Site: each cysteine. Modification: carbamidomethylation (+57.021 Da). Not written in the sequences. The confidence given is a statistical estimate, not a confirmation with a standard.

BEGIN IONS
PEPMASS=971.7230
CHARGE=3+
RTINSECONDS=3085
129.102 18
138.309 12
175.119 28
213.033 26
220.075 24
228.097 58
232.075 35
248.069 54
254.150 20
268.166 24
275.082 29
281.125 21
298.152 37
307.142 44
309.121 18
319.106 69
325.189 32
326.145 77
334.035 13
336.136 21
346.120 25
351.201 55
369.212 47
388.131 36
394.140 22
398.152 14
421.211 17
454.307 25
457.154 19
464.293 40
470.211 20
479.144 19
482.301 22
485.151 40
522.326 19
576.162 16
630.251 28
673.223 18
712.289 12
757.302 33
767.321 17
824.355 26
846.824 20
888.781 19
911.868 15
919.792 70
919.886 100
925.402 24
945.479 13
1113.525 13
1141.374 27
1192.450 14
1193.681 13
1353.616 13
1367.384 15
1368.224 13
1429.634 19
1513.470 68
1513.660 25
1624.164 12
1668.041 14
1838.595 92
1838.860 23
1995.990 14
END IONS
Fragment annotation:
mz,ion
129.102,y1-18
220.075,a2
248.069,b2
307.142,y2
319.106,b3
470.211,y3
479.144,b4
Plausible peptides:
  SCACNPLGTIPGGNPCDSETGHCYCK picked at isotope +1, tentative

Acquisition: In terms of species, the sample is from Homo sapiens. Conditions of this sample: clinical group: histologically normal; time: adult; material: gallbladder; extract: SDS-PAGE gel protein fractionation; method: gel fractionation, LTQ Orbitrap Elite; fraction: 05. The proteins had been digested by trypsin. The spectra were recorded with HCD fragmentation.